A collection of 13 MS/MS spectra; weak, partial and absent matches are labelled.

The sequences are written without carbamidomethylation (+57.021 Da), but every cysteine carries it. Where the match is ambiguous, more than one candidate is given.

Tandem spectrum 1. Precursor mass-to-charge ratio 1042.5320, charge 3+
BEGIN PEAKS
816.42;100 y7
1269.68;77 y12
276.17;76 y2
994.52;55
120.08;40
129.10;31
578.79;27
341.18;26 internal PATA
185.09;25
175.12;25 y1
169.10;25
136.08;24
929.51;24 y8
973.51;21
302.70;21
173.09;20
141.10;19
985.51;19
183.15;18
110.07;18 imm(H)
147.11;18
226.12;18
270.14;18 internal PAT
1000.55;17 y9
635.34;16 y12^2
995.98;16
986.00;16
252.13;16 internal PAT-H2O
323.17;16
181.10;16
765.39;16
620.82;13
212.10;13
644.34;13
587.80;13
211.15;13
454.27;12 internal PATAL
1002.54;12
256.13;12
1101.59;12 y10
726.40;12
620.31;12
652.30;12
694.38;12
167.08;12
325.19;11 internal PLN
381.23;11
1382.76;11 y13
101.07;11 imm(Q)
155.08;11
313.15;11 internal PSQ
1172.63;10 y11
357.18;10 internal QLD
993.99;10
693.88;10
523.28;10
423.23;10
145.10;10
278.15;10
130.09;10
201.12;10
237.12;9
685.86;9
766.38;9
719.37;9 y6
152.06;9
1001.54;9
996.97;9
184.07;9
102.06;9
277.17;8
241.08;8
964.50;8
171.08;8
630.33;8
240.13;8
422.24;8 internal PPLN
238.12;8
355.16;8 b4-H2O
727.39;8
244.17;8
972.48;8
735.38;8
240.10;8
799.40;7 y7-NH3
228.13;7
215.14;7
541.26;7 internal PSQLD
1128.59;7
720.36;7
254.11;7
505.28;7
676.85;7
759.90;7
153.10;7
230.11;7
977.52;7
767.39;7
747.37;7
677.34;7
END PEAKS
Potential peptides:
1. SSTPPLNT(ph)PSHTQTLVLPATALPSQLDTR via the M+2 peak, 0.30
2. SST(ph)PPLNTPSHTQTLVLPATALPSQLDTR via the M+2 peak, 0.20
3. S(ph)STPPLNTPSHTQTLVLPATALPSQLDTR via the M+2 peak, 0.15
4. SS(ph)TPPLNTPSHTQTLVLPATALPSQLDTR via the M+2 peak, 0.05
5. something else, 0.30
Positional isomers that this scan does not fully resolve.

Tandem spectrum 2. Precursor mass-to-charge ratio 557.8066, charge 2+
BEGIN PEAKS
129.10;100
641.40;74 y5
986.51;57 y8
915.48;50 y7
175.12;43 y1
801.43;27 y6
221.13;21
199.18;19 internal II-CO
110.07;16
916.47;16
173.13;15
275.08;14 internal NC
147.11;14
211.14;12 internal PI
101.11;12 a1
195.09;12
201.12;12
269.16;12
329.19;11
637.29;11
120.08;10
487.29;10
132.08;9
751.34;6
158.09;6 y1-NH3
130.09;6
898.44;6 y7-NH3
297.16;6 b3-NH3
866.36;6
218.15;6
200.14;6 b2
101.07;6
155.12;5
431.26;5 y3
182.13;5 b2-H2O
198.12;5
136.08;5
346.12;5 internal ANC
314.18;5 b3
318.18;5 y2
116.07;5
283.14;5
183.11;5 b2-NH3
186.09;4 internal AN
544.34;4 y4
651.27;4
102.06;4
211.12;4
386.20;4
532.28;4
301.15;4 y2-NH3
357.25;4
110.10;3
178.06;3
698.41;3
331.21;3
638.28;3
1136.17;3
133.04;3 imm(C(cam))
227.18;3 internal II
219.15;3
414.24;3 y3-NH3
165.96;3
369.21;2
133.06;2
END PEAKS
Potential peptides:
1. KANCPIIE(me)R, 0.90
Mods: methylation on E8
Mass error: +2.0 ppm
Explained intensity: 50%
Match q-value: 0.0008
Species: Neurospora crassa

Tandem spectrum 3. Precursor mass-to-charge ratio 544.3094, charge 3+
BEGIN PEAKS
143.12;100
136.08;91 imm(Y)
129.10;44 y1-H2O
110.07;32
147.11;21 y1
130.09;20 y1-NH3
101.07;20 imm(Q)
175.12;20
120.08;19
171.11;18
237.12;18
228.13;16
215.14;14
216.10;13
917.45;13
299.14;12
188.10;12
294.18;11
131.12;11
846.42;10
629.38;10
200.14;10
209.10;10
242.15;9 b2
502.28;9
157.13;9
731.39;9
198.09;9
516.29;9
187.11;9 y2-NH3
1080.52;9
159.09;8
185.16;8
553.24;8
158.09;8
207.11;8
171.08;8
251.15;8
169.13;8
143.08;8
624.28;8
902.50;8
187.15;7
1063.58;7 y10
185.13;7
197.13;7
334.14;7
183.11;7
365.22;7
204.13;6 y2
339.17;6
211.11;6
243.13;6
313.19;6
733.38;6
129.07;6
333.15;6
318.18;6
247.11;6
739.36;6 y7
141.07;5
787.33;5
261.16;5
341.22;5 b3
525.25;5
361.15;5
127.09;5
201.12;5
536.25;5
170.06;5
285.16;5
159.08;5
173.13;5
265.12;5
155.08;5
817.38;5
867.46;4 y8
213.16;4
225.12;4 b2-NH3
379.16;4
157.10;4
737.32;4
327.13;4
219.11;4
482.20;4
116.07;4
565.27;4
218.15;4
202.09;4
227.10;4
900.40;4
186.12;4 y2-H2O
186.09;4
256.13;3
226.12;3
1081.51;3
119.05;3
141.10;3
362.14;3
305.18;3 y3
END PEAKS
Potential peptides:
1. LQVQVPVKGE(me)YATGK, 0.70
2. something else, 0.30

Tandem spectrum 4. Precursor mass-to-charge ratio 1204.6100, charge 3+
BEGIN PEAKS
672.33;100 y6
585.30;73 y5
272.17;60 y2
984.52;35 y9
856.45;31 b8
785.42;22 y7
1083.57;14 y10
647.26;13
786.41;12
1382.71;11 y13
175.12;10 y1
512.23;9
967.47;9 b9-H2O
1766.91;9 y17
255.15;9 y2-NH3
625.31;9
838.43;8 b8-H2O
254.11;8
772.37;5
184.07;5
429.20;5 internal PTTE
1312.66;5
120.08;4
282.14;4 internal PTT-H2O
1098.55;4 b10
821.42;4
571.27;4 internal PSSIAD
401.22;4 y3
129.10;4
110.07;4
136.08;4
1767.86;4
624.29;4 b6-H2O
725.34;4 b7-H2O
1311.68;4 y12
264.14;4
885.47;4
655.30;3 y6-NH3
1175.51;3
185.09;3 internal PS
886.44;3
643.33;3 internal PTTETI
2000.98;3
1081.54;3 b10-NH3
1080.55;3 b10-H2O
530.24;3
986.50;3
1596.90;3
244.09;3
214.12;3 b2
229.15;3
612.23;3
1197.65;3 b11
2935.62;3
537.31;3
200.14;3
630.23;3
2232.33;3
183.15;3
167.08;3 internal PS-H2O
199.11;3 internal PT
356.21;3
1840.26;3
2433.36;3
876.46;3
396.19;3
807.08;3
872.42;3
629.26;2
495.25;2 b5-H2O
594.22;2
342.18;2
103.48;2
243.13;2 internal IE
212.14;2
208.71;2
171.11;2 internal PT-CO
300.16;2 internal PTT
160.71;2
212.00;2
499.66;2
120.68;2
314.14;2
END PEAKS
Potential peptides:
1. VNPTTETIELVPSSSSSNPSSIADLVQAISPSEPR via the M+2 peak, 0.80
2. VNPTTETIELVPSSSSSN(deam)PSSIADLVQAISPSEPR via the M+1 peak, 0.05
The extra dalton could be deamidation or an isotope peak.
Species: Neurospora crassa

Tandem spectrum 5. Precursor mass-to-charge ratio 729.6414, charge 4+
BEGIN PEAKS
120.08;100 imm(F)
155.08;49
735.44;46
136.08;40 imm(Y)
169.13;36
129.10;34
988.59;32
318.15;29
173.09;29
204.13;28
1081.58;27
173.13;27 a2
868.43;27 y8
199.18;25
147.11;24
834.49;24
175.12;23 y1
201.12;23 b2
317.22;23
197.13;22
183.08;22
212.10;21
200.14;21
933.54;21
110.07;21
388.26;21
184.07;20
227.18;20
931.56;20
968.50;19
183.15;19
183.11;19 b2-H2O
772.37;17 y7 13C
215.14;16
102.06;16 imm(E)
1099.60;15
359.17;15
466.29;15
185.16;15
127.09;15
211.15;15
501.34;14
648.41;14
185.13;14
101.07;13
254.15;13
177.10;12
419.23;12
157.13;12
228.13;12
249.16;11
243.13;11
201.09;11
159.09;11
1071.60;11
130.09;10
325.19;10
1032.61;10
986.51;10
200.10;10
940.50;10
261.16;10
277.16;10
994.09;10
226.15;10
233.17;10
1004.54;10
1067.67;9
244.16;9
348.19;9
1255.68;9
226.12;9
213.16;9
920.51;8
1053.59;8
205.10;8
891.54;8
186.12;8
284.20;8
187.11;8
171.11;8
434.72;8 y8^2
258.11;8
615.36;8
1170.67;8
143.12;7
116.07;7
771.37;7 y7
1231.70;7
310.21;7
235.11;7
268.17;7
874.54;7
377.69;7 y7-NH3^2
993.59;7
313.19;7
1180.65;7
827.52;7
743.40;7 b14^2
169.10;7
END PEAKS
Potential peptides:
1. ISNILDKPLESAFGYVSVLPGAFSAYR via the M+1 peak, 0.60
2. something else, 0.40

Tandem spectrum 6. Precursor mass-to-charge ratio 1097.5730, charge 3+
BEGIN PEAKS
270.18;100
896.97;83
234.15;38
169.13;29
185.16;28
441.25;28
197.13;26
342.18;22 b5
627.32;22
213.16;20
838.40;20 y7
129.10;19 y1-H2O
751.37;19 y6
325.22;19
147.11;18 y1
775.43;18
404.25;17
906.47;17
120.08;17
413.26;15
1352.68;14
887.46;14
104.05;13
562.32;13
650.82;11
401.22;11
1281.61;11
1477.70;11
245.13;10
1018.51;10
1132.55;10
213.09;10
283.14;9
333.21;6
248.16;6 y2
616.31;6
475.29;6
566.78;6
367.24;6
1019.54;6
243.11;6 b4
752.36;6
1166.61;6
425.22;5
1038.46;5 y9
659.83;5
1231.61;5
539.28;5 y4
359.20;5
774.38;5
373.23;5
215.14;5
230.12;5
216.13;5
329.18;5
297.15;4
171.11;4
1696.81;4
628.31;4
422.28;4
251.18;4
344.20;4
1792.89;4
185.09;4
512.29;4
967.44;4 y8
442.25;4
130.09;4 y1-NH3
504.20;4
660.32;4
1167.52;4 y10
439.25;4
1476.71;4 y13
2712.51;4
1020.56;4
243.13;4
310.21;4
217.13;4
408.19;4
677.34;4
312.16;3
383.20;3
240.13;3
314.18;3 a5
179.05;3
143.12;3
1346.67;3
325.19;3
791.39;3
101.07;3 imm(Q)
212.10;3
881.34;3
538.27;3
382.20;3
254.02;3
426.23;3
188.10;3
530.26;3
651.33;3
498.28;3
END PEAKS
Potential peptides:
1. GGAGVSIAASLANTIAQTLDPVLEAESPDYQTK via the M+3 peak, 0.85
2. something else, 0.15
Mods: none
Explained intensity: 14%
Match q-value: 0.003
Species: Neurospora crassa

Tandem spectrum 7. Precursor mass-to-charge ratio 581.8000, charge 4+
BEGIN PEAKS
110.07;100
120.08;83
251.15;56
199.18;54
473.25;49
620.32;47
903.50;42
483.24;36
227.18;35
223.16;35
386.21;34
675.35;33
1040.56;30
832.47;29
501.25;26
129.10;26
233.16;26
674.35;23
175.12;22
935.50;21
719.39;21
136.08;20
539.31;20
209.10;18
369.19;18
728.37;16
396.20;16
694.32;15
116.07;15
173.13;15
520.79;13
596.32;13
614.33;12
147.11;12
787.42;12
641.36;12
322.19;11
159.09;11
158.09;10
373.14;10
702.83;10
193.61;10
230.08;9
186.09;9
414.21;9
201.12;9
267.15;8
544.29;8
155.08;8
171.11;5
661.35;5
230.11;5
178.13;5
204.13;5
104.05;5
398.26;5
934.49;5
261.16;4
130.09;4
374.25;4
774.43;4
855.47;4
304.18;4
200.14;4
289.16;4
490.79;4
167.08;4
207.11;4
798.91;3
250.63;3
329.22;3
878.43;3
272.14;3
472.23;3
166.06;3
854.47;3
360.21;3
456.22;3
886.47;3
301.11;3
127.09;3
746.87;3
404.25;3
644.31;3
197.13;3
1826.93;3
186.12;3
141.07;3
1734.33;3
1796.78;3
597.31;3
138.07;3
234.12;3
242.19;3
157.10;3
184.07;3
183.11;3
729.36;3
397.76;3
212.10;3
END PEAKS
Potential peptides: unidentified

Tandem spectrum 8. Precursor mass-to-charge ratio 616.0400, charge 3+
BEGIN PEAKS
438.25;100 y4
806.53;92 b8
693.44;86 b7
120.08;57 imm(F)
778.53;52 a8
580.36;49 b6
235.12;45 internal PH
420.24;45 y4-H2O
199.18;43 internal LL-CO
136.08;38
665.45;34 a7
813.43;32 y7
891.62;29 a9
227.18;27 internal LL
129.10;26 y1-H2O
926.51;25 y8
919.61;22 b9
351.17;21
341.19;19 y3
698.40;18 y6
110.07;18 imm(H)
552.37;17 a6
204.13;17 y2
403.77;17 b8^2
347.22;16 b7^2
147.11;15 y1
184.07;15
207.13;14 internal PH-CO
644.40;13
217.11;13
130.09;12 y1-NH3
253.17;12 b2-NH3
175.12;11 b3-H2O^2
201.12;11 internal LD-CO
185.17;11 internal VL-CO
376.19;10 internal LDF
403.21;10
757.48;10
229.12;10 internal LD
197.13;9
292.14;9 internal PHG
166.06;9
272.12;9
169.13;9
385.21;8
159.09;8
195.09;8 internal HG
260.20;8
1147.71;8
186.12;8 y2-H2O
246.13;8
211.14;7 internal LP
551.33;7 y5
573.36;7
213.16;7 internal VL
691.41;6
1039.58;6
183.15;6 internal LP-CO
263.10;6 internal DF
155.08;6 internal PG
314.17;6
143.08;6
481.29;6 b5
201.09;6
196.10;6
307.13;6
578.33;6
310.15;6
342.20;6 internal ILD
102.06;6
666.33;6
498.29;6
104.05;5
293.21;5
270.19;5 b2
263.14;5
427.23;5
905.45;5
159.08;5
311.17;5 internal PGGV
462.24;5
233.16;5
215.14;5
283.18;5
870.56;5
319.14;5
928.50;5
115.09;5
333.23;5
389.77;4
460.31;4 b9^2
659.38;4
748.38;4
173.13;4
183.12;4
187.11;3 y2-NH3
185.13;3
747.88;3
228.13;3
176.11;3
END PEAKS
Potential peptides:
1. LRPGGVLLILDFLPHGK via the M+1 peak, 0.99
Mods: none
Explained intensity: 74%
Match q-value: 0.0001
Species: Neurospora crassa

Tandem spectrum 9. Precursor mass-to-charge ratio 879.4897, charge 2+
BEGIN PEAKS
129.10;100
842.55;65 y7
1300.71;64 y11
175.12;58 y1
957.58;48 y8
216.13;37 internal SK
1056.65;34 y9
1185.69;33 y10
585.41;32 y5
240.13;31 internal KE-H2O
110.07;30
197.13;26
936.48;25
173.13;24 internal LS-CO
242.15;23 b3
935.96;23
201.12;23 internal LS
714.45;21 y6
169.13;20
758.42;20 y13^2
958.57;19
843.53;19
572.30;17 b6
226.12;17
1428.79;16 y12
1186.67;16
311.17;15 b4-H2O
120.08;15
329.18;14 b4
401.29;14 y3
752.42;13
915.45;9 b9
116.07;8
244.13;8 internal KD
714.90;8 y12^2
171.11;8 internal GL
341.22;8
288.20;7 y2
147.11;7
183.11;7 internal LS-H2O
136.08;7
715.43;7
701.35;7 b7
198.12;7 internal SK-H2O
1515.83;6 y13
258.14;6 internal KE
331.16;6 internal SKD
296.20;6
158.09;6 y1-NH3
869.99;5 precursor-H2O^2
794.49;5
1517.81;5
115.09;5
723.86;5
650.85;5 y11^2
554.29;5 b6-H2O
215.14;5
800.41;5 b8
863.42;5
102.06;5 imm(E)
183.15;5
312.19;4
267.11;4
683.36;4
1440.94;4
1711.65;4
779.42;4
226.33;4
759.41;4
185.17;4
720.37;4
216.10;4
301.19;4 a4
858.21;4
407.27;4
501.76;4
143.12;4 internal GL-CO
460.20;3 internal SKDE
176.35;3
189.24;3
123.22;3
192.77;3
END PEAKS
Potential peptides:
1. AGLSKDEVDKEAILLR via the M+1 peak, 0.99
Mods: none
Explained intensity: 60%
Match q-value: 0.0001
Species: Neurospora crassa

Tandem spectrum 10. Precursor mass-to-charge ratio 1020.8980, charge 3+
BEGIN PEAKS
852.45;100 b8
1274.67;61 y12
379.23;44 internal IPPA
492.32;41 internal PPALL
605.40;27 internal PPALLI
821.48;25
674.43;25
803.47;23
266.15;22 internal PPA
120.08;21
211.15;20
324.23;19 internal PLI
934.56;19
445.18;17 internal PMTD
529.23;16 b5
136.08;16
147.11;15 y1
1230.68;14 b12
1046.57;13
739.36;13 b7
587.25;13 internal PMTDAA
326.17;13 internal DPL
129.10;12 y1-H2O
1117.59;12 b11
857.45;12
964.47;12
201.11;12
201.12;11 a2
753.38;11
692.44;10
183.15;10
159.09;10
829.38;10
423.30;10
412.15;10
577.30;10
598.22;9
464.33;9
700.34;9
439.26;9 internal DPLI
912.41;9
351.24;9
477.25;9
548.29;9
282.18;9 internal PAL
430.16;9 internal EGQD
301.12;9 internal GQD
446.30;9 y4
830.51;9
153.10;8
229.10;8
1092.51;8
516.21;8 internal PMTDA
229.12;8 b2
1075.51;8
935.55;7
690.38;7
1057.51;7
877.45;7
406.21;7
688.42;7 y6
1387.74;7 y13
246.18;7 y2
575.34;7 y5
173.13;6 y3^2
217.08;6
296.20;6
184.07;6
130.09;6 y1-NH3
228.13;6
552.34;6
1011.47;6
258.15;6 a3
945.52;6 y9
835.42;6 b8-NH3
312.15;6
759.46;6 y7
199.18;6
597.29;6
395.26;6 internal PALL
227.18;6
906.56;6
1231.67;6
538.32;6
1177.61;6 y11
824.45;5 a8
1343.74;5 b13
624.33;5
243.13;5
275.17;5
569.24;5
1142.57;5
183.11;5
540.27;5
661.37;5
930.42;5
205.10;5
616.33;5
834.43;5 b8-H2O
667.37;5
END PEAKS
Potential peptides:
1. VEGQDPLIPPALLISEIPMTDAALETVVK via the M+1 peak, 0.99
Mods: none
Explained intensity: 52%
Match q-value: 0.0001
Species: Neurospora crassa

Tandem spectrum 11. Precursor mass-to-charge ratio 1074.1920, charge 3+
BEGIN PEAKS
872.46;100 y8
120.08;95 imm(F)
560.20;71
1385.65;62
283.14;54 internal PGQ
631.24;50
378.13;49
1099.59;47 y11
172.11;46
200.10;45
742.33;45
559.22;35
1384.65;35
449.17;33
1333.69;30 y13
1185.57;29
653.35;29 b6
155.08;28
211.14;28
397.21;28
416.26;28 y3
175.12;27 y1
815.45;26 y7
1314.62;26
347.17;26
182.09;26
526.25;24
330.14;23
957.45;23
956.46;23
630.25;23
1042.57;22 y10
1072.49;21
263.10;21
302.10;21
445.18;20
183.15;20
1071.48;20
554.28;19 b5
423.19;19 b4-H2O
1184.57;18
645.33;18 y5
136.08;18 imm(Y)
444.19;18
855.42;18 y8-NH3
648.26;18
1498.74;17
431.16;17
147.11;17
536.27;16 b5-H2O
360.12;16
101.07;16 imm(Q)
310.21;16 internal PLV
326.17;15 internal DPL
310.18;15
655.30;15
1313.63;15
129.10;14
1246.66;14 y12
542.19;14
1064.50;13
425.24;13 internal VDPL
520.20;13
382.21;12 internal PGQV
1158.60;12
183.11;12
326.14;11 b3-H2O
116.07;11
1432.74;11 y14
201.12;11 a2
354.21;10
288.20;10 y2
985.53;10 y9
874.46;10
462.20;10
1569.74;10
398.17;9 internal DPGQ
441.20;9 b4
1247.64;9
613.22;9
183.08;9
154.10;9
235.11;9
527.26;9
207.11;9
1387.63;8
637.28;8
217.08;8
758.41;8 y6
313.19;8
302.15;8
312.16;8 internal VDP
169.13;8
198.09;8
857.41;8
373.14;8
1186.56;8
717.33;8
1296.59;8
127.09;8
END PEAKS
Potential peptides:
1. EVDPLVYNMSLEDPGQVSFGGIGGLNDQIR via the M+1 peak, 0.80
2. EVDPLVYN(deam)MSLEDPGQVSFGGIGGLNDQIR, 0.15
The extra dalton could be deamidation or an isotope peak.
Species: Neurospora crassa

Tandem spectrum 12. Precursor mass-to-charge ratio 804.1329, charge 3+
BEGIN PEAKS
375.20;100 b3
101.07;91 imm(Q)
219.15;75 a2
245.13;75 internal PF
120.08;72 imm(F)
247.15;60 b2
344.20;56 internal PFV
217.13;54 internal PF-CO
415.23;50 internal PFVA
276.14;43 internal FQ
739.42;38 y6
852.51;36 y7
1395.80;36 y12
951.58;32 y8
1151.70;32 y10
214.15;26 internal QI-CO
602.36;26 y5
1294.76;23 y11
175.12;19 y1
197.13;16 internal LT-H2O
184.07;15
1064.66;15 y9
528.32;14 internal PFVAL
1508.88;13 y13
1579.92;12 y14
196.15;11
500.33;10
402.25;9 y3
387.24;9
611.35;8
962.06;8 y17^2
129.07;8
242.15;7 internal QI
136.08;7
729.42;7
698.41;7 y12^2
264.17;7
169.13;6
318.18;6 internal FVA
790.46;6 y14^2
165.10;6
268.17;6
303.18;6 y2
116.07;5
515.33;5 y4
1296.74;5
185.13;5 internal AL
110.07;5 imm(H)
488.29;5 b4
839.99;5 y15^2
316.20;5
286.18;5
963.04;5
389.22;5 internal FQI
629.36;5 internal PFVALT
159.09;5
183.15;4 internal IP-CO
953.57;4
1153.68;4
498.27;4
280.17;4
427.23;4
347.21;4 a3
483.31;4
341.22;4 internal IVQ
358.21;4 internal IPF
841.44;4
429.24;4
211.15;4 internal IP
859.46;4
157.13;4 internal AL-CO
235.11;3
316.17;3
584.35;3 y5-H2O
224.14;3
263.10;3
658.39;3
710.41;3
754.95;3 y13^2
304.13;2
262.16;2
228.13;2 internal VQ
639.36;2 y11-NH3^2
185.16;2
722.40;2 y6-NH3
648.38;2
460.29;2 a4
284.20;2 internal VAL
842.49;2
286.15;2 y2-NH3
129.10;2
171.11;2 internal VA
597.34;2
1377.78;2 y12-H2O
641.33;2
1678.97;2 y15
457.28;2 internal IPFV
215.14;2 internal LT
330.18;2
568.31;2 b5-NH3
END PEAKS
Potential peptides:
1. VFQIPFVALTE(me)SLVLHSIVQR, 0.90
Mods: methylation on E11
Mass error: -0.6 ppm
Explained intensity: 85%
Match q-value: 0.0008
Species: Neurospora crassa

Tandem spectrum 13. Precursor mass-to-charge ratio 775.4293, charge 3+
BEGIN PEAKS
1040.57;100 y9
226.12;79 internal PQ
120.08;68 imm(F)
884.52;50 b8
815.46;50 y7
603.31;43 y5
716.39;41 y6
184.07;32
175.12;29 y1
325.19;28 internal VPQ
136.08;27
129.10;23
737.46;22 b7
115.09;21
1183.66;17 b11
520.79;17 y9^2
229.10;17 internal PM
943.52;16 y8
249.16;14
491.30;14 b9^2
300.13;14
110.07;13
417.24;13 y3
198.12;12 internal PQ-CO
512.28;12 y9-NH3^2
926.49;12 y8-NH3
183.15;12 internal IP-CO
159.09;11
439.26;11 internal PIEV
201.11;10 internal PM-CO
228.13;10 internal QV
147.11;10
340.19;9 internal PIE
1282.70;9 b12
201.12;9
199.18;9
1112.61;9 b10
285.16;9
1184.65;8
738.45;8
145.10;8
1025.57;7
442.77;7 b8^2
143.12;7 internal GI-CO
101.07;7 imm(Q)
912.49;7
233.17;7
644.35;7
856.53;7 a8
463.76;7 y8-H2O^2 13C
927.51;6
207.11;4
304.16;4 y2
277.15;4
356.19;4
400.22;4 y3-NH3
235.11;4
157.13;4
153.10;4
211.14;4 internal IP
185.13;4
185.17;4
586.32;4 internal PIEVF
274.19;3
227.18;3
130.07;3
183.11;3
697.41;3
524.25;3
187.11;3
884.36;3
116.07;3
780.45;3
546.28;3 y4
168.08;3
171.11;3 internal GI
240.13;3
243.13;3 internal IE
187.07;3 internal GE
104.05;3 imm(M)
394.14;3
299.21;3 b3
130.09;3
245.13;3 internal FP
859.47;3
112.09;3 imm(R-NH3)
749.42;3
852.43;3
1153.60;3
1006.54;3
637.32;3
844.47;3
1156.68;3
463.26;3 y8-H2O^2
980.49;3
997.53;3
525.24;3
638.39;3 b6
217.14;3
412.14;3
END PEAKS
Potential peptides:
1. KGIPIEVFPMAVPQVLGELER via the M+2 peak, 0.99
Mods: none
Explained intensity: 69%
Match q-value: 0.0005
Species: Neurospora crassa

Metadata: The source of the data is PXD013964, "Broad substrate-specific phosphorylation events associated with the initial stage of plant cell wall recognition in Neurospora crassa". The sample originates from Neurospora crassa. Digest: trypsin. Which instrument? Q Exactive.